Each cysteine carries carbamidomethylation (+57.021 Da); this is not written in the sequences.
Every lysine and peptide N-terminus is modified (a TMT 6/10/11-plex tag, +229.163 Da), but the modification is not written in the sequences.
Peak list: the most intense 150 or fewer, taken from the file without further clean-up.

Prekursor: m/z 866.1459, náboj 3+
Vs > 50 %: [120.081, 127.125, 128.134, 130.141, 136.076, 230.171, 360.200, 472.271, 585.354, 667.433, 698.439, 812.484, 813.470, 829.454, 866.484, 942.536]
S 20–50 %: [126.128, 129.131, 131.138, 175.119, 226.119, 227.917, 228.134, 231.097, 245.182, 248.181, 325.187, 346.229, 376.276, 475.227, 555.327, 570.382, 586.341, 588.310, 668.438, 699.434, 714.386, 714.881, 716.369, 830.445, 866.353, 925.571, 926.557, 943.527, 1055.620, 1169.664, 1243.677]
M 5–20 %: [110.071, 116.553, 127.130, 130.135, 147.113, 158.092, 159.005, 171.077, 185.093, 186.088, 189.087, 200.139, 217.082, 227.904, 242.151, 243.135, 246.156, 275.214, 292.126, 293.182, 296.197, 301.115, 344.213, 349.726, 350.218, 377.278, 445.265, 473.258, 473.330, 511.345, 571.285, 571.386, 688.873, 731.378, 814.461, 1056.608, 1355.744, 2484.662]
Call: NQILNLTTDNANILLQIDNAR (confidence 0.99)
Calculated mass: 2595.4183 Da | Mass error: -0.9 ppm | Intensity explained: 46% | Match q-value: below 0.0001 | Source protein: Keratin, type I cytoskeletal 10 (KRT10, P13645) | Precursor neutral mass: 2595.416 Da | Residues the ladder does not order: T7-A11
Explained peaks: 175.119 = y1, 246.156 = y2, 360.200 = y3, 475.227 = y4, 588.310 = y5, 716.369 = y6, 829.454 = y7, 942.536 = y8, 1055.620 = y9, 1169.664 = y10, 344.213 = b1, 472.271 = b2, 585.354 = b3, 698.439 = b4, 812.484 = b5, 925.571 = b6, 158.092 = y1-NH3, 571.285 = y5-NH3, 301.115 = int(DNA), 230.171 = whole tag, 126.128 = tag reporter, 127.125 = tag reporter, 127.130 = tag reporter, 128.134 = tag reporter, 129.131 = tag reporter, 130.135 = tag reporter, 130.141 = tag reporter, 131.138 = tag reporter

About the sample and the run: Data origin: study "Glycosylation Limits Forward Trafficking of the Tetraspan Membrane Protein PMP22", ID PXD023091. Species of origin: Homo sapiens. Sample details: strain: HEK293; material: cell lysate; treatment: anti-myc co-immunoprecipitation (PMP22 bait); extract: anti-myc immunoprecipitate; method: TMT 6-plex, MudPIT LC-MS/MS. Proteolysis: trypsin. Fragmentation: HCD.